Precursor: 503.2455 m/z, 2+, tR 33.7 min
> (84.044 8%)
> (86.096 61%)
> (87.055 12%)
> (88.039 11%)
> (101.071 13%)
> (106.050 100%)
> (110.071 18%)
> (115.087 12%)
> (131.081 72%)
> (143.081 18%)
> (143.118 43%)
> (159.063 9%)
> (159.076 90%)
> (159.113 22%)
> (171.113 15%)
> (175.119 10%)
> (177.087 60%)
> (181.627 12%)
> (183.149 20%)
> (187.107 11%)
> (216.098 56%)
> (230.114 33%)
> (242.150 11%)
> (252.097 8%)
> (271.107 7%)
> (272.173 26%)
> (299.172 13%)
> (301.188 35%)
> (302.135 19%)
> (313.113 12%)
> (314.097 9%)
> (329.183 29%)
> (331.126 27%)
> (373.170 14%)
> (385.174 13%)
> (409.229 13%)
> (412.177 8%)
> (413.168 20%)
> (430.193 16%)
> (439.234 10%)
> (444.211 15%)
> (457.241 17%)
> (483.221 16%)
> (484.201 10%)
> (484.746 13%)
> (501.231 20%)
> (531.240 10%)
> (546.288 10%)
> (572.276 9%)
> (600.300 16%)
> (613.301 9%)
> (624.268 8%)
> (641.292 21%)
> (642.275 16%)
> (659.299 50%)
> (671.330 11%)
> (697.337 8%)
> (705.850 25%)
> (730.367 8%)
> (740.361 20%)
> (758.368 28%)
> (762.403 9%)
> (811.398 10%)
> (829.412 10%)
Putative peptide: SAGIQSDVAAS [99%]
Modified residues: none; Calculated monoisotopic mass: 1004.4775 Da; Explained intensity: 71%; Precursor neutral mass: 1004.476 Da; Specificity: one end was not made by the enzyme; Stretches of unproven order: S1-A2, S6-D7
Peaks accounted for:
> (84.044 8%) imm. Q-NH3
> (86.096 61%) imm. L/I
> (87.055 12%) n/a
> (88.039 11%) y1-H2O
> (101.071 13%) imm. Q
> (106.050 100%) y1
> (110.071 18%) n/a
> (115.087 12%) internal AA-CO
> (131.081 72%) a2
> (143.081 18%) internal AA
> (143.118 43%) internal GI-CO
> (159.063 9%) n/a
> (159.076 90%) b2
> (159.113 22%) n/a
> (171.113 15%) internal GI
> (175.119 10%) n/a
> (177.087 60%) y2
> (181.627 12%) n/a
> (183.149 20%) n/a
> (187.107 11%) n/a
> (216.098 56%) b3
> (230.114 33%) y3-H2O
> (242.150 11%) internal IQ
> (252.097 8%) n/a
> (271.107 7%) n/a
> (272.173 26%) n/a
> (299.172 13%) internal GIQ
> (301.188 35%) a4
> (302.135 19%) internal SDV
> (313.113 12%) internal QSD-H2O
> (314.097 9%) n/a
> (329.183 29%) b4
> (331.126 27%) internal QSD
> (373.170 14%) internal SDVA
> (385.174 13%) n/a
> (409.229 13%) n/a
> (412.177 8%) n/a
> (413.168 20%) n/a
> (430.193 16%) internal QSDV
> (439.234 10%) b5-H2O
> (444.211 15%) y5-H2O
> (457.241 17%) b5
> (483.221 16%) n/a
> (484.201 10%) n/a
> (484.746 13%) n/a
> (501.231 20%) n/a
> (531.240 10%) y6-H2O
> (546.288 10%) n/a
> (572.276 9%) n/a
> (600.300 16%) n/a
> (613.301 9%) n/a
> (624.268 8%) n/a
> (641.292 21%) b7-H2O
> (642.275 16%) b7-NH3
> (659.299 50%) b7
> (671.330 11%) n/a
> (697.337 8%) n/a
> (705.850 25%) n/a
> (730.367 8%) n/a
> (740.361 20%) b8-H2O
> (758.368 28%) b8
> (762.403 9%) n/a
> (811.398 10%) b9-H2O
> (829.412 10%) b9

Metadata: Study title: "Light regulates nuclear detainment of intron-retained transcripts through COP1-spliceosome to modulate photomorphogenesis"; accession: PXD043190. Species sampled: Arabidopsis thaliana. Sample details: genotype: DCS1 overexpression (YFP tag); treatment: immunoprecipitation bait DCS1 (YFP tag). The enzyme used for digestion was trypsin. The instrument was Orbitrap Fusion, and the fragmentation method was HCD.